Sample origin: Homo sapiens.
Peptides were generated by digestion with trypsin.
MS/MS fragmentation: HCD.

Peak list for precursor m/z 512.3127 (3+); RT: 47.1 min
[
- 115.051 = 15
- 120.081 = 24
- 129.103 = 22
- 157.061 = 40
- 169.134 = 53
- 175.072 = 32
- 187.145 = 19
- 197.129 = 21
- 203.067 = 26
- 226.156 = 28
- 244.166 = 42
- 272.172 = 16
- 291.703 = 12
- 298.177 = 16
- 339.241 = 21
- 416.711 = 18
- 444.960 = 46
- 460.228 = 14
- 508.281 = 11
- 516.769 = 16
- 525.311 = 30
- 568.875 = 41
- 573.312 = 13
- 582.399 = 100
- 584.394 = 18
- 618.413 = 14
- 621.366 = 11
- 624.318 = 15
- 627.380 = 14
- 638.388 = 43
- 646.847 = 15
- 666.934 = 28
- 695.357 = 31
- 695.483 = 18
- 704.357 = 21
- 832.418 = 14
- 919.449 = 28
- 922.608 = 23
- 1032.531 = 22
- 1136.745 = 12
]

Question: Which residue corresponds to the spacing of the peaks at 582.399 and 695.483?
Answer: The difference is 113.084, which corresponds to leucine or isoleucine (L/I), residue mass 113.084.

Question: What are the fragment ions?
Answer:
244.166 → y2
582.399 → y5
291.703 → y5^2
695.483 → y6
922.608 → y8
1136.745 → y10
568.875 → y10^2
618.413 → y11^2
666.934 → y12^2
444.960 → y12^3
203.067 → b2
129.103 → y1-H2O
226.156 → y2-H2O
339.241 → y3-H2O
175.072 → a2
298.177 → PVT internal
638.388 → PVTLNL internal

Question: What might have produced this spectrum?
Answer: SDPVTLNLLPKLPK
How sure: very high